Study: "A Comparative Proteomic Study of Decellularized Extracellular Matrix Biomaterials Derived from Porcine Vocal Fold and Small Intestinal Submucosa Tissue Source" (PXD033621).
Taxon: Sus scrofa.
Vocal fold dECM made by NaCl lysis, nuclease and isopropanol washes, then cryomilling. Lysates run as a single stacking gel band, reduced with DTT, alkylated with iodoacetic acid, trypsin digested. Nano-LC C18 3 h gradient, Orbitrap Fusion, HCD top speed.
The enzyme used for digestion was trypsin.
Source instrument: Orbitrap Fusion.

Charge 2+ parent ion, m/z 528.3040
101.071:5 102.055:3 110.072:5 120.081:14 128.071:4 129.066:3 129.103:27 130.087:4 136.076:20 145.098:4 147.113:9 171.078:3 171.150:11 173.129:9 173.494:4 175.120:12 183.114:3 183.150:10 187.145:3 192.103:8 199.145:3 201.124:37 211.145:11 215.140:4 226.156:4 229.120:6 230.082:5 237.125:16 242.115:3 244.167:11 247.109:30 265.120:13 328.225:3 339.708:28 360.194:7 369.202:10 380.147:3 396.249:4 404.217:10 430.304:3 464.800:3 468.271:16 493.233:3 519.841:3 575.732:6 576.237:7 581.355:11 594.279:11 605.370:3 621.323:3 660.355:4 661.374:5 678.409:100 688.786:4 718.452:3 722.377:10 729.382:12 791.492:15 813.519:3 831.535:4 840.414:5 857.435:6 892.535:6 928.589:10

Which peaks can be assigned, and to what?
y1	175.12
y3	369.20
y4	468.27
y5	581.36
y6	678.41
y6++	339.71
y7	791.49
y7++	396.25
y8	892.54
b2	265.12
b2-H2O	247.11
b3-H2O	360.19
a2	237.13
LP-CO internal	183.15
TL-CO internal	187.15
LP internal	211.15
TL internal	215.14
imm H	110.07
imm Y	136.08

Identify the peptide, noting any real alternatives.
* YTLPLVGHR | 99%

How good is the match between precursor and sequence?
Against the calculated m/z of 528.3035, the error is +1.0 ppm.

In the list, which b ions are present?
b2.

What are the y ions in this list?
y1, y3, y4, y5, y6, y7 and y8.

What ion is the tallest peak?
The m/z 678.409 peak is y6, meaning the last 6 residues (PLVGHR), charge 1+.